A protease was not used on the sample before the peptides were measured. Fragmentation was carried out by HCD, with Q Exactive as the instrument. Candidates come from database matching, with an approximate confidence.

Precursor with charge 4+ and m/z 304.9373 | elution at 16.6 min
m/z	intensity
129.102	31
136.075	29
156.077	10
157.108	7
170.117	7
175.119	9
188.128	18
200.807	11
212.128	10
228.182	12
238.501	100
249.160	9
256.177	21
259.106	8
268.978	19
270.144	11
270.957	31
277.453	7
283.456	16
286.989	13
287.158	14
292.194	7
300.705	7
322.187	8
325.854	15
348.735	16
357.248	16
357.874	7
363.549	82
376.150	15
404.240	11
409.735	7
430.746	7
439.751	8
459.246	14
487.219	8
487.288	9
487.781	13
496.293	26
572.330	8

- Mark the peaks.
  y(4)^2	300.71
y(4)^3	200.81
y(5)^2	357.25
y(5)^3	238.50
y(7)^2	496.29
y(8)^3	363.55
y(4)-17^2	292.19
y(5)-17^2	348.74
y(7)-18^2	487.29
y(7)-17^2	487.78
b(4)-17	487.22
int PYD	376.15
immonium Y	136.08

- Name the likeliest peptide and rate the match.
  KPYDLRRRL
Assignment confidence: 98%

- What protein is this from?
  NEDD4-like E3 ubiquitin-protein ligase WWP1 (WWP1, Q9H0M0), residues 588 to 596 (shared; other genes: 1).

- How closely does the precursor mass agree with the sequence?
  From the calculated m/z, 304.9373, an error of +0.1 ppm follows.

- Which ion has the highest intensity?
  The ion y(5)^3 gives the peak at m/z 238.501; it corresponds to the last 5 residues (LRRRL), charge 3+.